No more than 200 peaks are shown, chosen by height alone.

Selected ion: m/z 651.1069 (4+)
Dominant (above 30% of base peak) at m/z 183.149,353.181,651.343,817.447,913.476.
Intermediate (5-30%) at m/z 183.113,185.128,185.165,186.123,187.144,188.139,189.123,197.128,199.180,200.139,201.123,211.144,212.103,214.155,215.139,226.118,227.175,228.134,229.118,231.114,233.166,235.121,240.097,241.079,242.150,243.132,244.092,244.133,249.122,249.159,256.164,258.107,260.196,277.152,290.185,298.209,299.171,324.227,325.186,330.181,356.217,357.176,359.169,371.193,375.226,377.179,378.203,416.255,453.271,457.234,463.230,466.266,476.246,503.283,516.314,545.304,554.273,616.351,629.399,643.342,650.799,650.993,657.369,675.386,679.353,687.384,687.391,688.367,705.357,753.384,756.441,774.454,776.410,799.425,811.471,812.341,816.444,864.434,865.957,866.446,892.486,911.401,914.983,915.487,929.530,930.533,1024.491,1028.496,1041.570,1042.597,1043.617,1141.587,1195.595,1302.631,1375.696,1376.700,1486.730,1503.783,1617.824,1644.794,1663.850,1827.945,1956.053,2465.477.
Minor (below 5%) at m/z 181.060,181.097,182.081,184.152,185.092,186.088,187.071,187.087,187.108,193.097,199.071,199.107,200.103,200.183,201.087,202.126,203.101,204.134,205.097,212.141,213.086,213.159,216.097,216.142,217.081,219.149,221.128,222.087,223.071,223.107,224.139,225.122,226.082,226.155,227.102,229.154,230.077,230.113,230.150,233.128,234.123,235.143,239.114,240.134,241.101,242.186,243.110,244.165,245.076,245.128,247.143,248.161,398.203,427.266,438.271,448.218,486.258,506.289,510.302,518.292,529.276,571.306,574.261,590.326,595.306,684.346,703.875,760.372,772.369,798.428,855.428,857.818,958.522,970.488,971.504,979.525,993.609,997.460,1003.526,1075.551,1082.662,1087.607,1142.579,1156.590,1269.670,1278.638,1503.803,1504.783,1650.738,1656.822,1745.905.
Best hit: [+57.0215]-KIQFTVPLLEPHLDPEAAEQIR
Confidence: fair
Other contenders: K[+57.0215]IQFTVPLLEPHLDPEAAEQIR (speculative)
From protein: Protein phosphatase 1 regulatory subunit 1A (Ppp1r1a, Q9ERT9)
Position in protein: 9-30
Neutral mass: 2600.398 Da
Identified fragments (best match): y3 at 416.255 | y4 at 545.304 | y5 at 616.351 | y6 at 687.384 | y8 at 913.476 | y8 2+ at 457.234 | y9 at 1028.496 | y10 at 1141.587 | y10 2+ at 571.306 | y11 at 1278.638 | y12 at 1375.696 | y14 at 1617.824 | y15 2+ at 865.957 | y16 at 1827.945 | b1 at 186.123 | b3 at 427.266 | b5 at 675.386 | b6 at 774.454 | y12-H2O 2+ at 679.353 | y13-H2O at 1486.730 | b5-H2O at 657.369 | b6-H2O at 756.441 | internal-PLL at 324.227 | internal-EQI-H2O at 353.181 | internal-LLE at 356.217 | internal-EQI at 371.193 | internal-PLLE at 453.271 | internal-PHLD at 463.230 | y12 isotope at 1376.700

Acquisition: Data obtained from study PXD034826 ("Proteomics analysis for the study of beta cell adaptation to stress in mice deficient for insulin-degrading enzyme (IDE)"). organism=Mus musculus. Sample conditions: strain: NOD; material: pancreatic islets. The peptides come from proteins digested with trypsin. Source instrument: timsTOF. Processing: isotope clusters collapsed and converted to charge 1; other peaks left as measured.